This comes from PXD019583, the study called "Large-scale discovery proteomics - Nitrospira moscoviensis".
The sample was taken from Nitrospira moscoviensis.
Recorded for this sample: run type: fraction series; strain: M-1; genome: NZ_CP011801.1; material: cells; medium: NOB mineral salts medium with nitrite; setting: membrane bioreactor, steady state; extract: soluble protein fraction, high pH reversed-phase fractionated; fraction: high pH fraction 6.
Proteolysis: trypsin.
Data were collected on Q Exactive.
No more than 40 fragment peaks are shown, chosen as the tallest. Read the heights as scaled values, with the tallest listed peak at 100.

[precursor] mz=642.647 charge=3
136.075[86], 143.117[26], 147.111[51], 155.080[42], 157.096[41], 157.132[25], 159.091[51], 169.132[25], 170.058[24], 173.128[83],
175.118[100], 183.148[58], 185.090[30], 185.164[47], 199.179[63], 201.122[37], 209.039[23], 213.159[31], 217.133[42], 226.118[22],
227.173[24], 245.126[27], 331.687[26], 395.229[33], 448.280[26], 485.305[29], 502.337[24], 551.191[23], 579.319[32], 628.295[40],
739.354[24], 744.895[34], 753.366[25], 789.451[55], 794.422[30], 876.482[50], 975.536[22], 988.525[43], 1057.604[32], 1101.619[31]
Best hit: TVC(cam)AFGDAEVSPIMSTLK (prob. 90%)
PTMs: carbamidomethylation on C3 | Formula: C83H136N20O28S2 | Calculated monoisotopic mass: 1924.9274 Da | Cleavages seen: 7 of 17 | From protein: NADH-quinone oxidoreductase subunit F (nuoF, A0A0K2G7R9) | Location: 390-407 | Organism: Nitrospira moscoviensis
Annotated peaks: y1+ 147.111 | a2+ 173.128 | b2+ 201.122 | y7++ 395.229 | y4+ 448.280 | y5+ 579.319 | y14-NH3++ 739.354 | y7+ 789.451 | y8+ 876.482 | y9+ 975.536